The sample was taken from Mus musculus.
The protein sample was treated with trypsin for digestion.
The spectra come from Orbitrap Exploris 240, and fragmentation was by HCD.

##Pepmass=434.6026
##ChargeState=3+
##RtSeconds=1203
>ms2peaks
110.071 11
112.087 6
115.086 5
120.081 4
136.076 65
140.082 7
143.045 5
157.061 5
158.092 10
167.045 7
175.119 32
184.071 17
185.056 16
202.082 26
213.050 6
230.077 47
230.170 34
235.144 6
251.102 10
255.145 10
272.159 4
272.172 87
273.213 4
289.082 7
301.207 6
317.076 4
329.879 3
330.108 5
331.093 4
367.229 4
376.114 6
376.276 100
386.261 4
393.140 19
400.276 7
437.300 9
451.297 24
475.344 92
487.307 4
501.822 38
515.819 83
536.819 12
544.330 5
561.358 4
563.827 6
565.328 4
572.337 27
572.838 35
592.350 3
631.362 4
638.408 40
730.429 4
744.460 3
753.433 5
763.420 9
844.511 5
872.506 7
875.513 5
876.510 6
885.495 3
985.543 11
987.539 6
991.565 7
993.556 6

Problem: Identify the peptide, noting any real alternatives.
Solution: [TMT6plex]-AVSGK[TMT6plex]EPR
Assignment confidence: 99%

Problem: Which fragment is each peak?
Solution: 112.09 [immonium R-NH3], 158.09 [y1-NH3], 175.12 [y1], 230.17 [cleaved tag], 255.15 [y2-NH3], 272.17 [y2], 273.21 [a1], 301.21 [b1], 400.28 [b2], 451.30 [b5++], 487.31 [b3], 515.82 [b6++], 544.33 [b4], 631.36 [int SGK[TMT6plex]E], 885.50 [y6-NH3]